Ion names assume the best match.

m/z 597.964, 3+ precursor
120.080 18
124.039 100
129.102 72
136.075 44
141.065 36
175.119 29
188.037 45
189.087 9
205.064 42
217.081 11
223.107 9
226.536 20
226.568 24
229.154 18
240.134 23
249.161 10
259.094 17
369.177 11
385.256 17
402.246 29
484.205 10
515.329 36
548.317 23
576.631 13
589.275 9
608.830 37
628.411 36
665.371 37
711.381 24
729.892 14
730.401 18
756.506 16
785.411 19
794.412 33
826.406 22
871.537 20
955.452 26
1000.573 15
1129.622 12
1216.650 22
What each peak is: 141.065 -> b2-CH4SO, 175.119 -> y1, 205.064 -> b2, 402.246 -> y3, 515.329 -> y4, 576.631 -> p-CH4SO³⁺, 608.830 -> y10²⁺, 628.411 -> y5, 665.371 -> y11²⁺, 729.892 -> y12²⁺, 756.506 -> y6, 785.411 -> y13-H2O²⁺, 794.412 -> y13²⁺, 871.537 -> y7, 1000.573 -> y8, 1129.622 -> y9, 1216.650 -> y10
Sequence: GM[+15.9949]EELSEEDKLIVQR, probability 0.99
PTMs: oxidation on M2 | Elemental formula: C74H126N20O29S | Explained intensity: 44% | Cleavages seen: 12 of 14 | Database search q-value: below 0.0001 | From protein: ATP synthase subunit beta (atpD, H9UB85) | Protein positions: 385-399 | Protein's organism: Fervidobacterium pennivorans | Cleavage: one end was not made by the enzyme | Residues whose order the peaks leave open: G1-M2, V13-Q14

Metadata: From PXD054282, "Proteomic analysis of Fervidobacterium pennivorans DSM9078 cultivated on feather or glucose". Source organism: Fervidobacterium pennivorans DSM 9078. Conditions of this sample: strain: DSM 9078; genome: CP003260. Digestion was done with trypsin. For these measurements the instrument was Orbitrap Exploris 480.